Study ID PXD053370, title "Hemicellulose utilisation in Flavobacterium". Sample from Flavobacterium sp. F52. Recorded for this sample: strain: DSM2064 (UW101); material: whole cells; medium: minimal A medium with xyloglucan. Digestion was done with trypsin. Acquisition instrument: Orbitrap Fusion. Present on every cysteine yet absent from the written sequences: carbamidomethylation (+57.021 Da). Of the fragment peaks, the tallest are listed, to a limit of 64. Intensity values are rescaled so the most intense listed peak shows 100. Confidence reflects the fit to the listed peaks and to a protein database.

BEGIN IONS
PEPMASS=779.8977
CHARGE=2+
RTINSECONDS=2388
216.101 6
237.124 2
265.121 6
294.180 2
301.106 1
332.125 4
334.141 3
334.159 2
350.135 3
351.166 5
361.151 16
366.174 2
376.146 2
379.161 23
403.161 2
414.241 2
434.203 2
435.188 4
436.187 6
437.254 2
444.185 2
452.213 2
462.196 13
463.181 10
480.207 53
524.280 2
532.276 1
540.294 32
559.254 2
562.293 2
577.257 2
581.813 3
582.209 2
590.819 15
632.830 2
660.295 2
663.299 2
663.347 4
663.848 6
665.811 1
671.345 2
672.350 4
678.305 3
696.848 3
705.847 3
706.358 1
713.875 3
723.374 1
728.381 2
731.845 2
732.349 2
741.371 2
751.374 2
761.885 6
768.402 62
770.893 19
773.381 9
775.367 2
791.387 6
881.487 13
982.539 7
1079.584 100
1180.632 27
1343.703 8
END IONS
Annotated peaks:
437.254 → y3
524.280 → y4
671.345 → y5
768.402 → y6
881.487 → y7
982.539 → y8
1079.584 → y9
540.294 → y9^2
1180.632 → y10
590.819 → y10^2
1343.703 → y11
672.350 → y11^2
216.101 → b2
379.161 → b3
480.207 → b4
577.257 → b5
678.305 → b6
791.387 → b7
751.374 → y6-NH3
581.813 → y10-H2O^2
663.347 → y11-H2O^2
663.848 → y11-NH3^2
713.875 → y12-H2O^2
361.151 → b3-H2O
462.196 → b4-H2O
463.181 → b4-NH3
559.254 → b5-H2O
660.295 → b6-H2O
773.381 → b7-H2O
351.166 → a3
452.213 → a4
770.893 → p-H2O^2
Sequence: NTYTPTLPFSYVR
Probability correct: 0.99
PTMs: none
Chemical formula: C73H107N17O21
Precursor error: -1.2 ppm
Explained intensity: 85%
Cleavages seen: 9 of 12
Neutral mass: 1557.781 Da
Order not shown by the fragments: N1-T2, Y11-R13